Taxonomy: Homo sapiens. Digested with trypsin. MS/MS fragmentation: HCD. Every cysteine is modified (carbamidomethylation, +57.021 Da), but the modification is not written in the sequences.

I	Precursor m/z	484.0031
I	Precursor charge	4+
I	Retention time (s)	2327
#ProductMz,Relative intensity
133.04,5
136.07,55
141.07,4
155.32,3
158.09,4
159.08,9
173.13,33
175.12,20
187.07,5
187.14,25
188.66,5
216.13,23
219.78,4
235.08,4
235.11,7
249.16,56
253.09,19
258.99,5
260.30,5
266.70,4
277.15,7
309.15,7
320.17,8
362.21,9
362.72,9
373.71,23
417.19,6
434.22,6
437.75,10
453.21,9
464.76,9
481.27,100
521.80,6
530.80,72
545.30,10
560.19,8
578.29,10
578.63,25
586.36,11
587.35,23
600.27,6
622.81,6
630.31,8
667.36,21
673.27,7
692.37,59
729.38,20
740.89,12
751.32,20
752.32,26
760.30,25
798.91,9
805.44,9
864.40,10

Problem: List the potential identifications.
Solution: SIHDFCLVSKVVGRCR - 99%

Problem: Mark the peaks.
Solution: 133.04 -> immonium C(cam); 158.09 -> y1-NH3; 173.13 -> a2; 175.12 -> y1; 216.13 -> int(SK); 253.09 -> int(HD); 320.17 -> b3-H2O; 373.71 -> y6²⁺; 437.75 -> y7²⁺; 453.21 -> b4; 481.27 -> y8²⁺; 521.80 -> y9-H2O²⁺; 530.80 -> y9²⁺; 578.29 -> y14³⁺; 587.35 -> y10²⁺; 630.31 -> y5-NH3; 667.36 -> y11²⁺; 729.38 -> y6-NH3; 740.89 -> y12²⁺; 760.30 -> b6